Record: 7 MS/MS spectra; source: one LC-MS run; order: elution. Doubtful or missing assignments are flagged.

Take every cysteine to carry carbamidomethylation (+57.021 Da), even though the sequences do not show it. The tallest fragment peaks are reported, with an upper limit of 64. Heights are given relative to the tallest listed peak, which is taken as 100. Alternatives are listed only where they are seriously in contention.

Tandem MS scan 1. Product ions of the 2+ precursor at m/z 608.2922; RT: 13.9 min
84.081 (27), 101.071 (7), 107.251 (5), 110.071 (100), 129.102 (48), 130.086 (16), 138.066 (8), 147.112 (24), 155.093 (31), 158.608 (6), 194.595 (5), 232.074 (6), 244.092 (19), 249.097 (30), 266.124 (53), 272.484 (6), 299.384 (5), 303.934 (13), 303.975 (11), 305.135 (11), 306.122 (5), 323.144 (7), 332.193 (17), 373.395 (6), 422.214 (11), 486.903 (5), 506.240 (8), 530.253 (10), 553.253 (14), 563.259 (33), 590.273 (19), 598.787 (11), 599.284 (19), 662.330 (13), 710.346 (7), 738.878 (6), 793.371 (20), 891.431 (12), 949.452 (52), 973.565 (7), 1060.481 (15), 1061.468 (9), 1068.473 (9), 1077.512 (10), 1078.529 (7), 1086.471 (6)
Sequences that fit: not identified
Measured neutral mass: 1214.570 Da

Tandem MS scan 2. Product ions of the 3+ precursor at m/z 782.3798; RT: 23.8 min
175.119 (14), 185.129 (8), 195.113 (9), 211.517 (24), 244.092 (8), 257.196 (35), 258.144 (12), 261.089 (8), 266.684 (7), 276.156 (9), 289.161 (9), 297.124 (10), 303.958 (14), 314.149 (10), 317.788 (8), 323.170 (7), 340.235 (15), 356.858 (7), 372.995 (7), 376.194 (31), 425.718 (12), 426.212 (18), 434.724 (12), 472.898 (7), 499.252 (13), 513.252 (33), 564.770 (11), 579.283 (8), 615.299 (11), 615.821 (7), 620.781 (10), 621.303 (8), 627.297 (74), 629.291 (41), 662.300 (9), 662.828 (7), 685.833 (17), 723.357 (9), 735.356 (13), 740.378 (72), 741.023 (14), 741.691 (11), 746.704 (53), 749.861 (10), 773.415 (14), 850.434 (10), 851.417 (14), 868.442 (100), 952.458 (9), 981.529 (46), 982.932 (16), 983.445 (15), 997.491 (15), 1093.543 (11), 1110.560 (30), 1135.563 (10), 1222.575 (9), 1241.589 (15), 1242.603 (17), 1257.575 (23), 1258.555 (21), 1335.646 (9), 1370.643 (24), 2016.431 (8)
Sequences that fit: no reliable match
Measured neutral mass: 2344.118 Da

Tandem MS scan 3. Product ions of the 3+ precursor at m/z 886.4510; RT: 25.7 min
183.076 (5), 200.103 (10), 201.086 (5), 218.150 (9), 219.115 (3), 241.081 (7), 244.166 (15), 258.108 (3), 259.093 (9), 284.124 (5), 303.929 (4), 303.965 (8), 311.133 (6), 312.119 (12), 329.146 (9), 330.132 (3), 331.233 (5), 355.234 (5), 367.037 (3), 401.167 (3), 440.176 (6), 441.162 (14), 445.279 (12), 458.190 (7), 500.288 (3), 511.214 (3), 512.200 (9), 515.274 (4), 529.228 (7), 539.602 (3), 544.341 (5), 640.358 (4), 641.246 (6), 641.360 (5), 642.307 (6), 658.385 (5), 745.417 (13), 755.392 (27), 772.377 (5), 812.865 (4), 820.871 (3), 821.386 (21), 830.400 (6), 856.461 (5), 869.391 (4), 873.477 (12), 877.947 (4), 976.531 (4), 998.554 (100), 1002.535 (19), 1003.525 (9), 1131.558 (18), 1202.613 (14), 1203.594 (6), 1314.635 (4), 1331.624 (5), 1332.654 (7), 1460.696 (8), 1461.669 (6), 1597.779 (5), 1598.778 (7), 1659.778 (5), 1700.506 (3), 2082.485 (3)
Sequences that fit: no reliable match
Measured neutral mass: 2656.331 Da

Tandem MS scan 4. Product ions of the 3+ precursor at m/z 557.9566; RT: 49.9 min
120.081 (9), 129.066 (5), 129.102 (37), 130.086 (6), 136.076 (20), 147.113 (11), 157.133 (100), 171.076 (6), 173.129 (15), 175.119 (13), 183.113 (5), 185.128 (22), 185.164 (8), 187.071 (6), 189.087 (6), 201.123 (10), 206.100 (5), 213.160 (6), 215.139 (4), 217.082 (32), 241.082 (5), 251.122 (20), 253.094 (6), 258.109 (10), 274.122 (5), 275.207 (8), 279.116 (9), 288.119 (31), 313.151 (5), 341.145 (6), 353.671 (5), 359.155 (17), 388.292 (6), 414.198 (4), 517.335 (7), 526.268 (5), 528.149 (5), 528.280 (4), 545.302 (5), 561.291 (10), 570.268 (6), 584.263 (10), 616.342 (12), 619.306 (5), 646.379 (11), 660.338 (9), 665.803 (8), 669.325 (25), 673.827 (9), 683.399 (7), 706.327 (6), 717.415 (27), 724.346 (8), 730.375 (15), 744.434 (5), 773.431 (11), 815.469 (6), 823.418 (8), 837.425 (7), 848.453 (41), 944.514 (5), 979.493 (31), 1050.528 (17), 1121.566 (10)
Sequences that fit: no reliable match
Measured neutral mass: 1670.848 Da

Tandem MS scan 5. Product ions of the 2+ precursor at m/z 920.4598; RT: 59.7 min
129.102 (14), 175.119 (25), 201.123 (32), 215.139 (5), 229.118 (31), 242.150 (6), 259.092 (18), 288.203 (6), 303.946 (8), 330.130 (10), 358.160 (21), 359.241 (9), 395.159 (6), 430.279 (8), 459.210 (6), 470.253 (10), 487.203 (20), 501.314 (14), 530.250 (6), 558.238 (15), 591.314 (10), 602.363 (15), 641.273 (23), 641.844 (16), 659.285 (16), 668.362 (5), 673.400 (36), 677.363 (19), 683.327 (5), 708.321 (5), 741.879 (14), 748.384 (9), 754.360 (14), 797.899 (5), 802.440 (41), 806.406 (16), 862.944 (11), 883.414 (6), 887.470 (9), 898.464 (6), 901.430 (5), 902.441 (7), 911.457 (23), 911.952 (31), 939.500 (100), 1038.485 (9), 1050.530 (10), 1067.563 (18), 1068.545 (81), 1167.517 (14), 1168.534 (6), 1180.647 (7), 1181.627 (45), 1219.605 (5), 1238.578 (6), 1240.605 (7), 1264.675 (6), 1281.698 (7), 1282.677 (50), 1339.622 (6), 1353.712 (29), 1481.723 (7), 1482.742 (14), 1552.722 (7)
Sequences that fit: not identified
Measured neutral mass: 1838.905 Da

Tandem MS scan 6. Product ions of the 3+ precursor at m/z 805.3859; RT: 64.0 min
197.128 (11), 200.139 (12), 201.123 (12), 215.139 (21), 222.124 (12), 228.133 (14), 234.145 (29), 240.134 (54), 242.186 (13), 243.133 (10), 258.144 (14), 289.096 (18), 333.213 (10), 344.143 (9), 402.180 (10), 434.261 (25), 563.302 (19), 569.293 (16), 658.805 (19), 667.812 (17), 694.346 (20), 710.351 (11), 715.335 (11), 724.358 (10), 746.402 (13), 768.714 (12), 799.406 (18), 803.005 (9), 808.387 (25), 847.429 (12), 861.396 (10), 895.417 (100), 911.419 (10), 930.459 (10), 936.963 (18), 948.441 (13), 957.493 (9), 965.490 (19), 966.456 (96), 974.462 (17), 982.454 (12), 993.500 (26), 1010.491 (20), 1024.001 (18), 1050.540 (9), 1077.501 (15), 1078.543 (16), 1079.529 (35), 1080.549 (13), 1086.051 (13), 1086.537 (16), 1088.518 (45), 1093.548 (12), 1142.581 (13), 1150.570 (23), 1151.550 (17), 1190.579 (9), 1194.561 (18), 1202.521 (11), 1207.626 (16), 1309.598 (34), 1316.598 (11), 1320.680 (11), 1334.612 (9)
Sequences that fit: no reliable match
Measured neutral mass: 2413.136 Da
Part of the spectrum fits: EKSELKM(+15.99)EIDDLASNMETVSK, 3+, precursor 805.05. Ions: 234.145 (y2+), 258.144 (b2+), 333.213 (y3+), 434.261 (y4+), 563.302 (y5+), 694.346 (y6+), 808.387 (y7+), 895.417 (y8+), 966.456 (y9+), 1194.561 (y11+), 1309.598 (y12+), 1334.612 (b11+)

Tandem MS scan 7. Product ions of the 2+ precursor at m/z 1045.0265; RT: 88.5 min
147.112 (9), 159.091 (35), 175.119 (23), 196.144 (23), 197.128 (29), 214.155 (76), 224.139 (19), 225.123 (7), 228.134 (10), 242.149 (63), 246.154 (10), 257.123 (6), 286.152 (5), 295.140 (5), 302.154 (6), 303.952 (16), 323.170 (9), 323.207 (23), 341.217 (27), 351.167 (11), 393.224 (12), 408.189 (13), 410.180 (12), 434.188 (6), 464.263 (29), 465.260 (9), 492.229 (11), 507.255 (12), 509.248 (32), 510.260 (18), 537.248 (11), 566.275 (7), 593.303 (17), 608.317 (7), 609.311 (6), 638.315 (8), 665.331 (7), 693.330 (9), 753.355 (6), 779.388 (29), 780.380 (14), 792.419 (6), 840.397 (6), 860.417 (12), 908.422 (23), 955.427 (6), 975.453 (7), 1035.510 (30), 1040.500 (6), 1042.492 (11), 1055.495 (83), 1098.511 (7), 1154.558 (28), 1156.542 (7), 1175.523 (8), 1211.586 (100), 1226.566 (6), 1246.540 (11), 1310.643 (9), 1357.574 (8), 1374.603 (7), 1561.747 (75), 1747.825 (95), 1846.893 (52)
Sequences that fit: unknown
Measured neutral mass: 2088.038 Da

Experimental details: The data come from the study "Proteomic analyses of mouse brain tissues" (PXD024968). Source organism: Mus musculus. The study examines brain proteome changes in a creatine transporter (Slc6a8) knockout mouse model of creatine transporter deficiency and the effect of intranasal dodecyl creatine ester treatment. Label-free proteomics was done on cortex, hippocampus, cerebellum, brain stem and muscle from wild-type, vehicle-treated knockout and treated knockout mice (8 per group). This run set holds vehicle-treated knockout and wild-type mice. The proteins underwent trypsin digestion. Spectra were recorded on Q Exactive HF using HCD fragmentation.